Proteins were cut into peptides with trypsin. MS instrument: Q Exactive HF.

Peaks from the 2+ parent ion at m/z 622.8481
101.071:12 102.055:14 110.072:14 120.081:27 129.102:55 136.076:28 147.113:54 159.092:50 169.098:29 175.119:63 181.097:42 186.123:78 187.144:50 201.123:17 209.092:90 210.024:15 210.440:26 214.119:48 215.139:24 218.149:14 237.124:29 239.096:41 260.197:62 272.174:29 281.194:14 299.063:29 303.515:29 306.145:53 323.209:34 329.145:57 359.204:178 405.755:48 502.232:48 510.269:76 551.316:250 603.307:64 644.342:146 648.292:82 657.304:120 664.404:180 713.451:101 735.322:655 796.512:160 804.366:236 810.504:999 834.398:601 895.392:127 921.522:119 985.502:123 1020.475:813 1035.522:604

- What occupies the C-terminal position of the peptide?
  Lysine, symbol K.

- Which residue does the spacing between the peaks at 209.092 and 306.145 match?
  The gap amounts to 97.053; the matching residue is proline (P) at residue mass 97.053.

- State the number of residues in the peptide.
  Residue count: 11.

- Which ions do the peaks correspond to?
  - Imm-Q, 101.071
- Imm-E, 102.055
- y1-H2O, 129.102
- y1, 147.113
- a2, 181.097
- b2, 209.092
- y2, 260.197
- b3, 306.145
- int(PPK), 323.209
- y7^2, 405.755
- int(PPKLD), 551.316
- int(PPKLDI), 664.404
- y6, 713.451
- y7, 810.504
- b9, 985.502

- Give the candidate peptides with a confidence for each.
  [-17.0265]-QPPEPPKLDIK
Probability correct: 99%

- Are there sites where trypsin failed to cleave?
  The chain stayed uncut after K7, which makes 1.

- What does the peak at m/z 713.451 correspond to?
  m/z 713.451: y6, the last 6 residues (PKLDIK), charge 1+.

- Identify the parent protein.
  Uncharacterized protein (CHLRE_06g278125v5, A0A2K3DNX1), residues 1002 to 1012 (not unique: other genes encoding it, 1).